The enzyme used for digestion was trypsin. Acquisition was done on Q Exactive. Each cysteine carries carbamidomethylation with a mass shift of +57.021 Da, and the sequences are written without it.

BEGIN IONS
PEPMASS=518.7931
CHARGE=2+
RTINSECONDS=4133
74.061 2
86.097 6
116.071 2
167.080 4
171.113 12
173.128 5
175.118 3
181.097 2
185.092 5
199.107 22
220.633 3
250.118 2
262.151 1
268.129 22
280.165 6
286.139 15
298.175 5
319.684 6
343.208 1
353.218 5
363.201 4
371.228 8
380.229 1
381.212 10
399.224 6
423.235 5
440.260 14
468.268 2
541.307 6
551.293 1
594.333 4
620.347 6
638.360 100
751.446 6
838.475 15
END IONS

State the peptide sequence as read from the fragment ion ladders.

With a charge of 2+, the precursor at m/z 518.7931 amounts to 1035.572 Da as a neutral molecule.

The y series goes from the C-terminus, and its starting value is water plus a proton (19.018):
y1 175.118: +156.100 = R
y3 343.208: +168.090 = a gap consistent with A + P
y4 440.260: +97.052 = P
y5 541.307: +101.047 = T
y6 638.360: +97.053 = P
y7 751.446: +113.086 = L/I
y8 838.475: +87.029 = S
The whole peptide (MH+) lies 198.10 above the last y ion, matching a gap consistent with P + T

The b ladder begins at 1.007 (a proton) and is read from the N-terminus:
b2 199.107: +198.100 = a gap consistent with P + T
b3 286.139: +87.032 = S
b4 399.224: +113.085 = L/I

Reading, N- to C-terminus: <198.100>SLPTP<168.090>R (unresolved stretches are given as masses). Any L could be I.

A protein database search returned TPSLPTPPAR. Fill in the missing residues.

198.100 = TP (calculated 198.100)
168.090 = PA (calculated 168.090)
Total: 1035.571 Da calculated, 1035.572 Da from the precursor.

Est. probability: 0.99
What each peak is:
175.118 → y1 +R
343.208 → y3 +PA
440.260 → y4 +P
541.307 → y5 +T
638.360 → y6 +P
319.684 → y6^2+
751.446 → y7 +L
838.475 → y8 +S
468.268 → y9^2+ +P
199.107 → b2 +TP
286.139 → b3 +S
399.224 → b4 +L
423.235 → y4-NH3
262.151 → y5-H2O^2+
620.347 → y6-H2O
181.097 → b2-H2O
268.129 → b3-H2O
381.212 → b4-H2O
74.061 → a1
171.113 → a2
371.228 → a4
167.080 → internal PS-H2O
185.092 → internal PS
280.165 → internal PSL-H2O
298.175 → internal PSL
86.097 → immonium L/I